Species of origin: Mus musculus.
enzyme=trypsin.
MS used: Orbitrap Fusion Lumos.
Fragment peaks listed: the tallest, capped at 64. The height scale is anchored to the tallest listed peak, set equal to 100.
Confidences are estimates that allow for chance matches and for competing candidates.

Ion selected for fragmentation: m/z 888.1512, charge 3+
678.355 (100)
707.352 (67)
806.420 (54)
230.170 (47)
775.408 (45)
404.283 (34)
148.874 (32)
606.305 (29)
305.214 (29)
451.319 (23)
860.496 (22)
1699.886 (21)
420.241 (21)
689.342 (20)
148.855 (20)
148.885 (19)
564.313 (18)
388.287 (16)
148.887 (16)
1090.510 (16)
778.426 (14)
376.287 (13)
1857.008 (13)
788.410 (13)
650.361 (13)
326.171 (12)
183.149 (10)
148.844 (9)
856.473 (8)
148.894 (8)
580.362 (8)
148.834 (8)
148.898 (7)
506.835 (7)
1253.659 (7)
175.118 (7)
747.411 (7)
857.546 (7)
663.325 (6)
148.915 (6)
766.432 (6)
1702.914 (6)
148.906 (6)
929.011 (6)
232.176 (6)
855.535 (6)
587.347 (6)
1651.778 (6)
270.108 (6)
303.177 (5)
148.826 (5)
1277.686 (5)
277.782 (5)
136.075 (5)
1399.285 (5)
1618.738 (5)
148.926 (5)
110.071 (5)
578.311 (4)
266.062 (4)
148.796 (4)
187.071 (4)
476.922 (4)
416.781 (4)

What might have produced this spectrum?
1. [TMTpro]-N[Deamidated]GETVPIDEQFDK[TMTpro]EK[TMTpro] - 99%

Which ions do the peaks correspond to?
b4 at 707.352 | b5 at 806.420 | b3 at 606.305 | whole tag at 305.214 | y1 at 451.319 | b1 at 420.241 | b4-H2O at 689.342 | a5 at 778.426 | y10 at 1857.008 | b5-H2O at 788.410 | PID internal at 326.171 | y2 at 580.362 | y3^2 at 506.835 | y7^2 at 766.432 | y10^2 at 929.011 | a3 at 578.311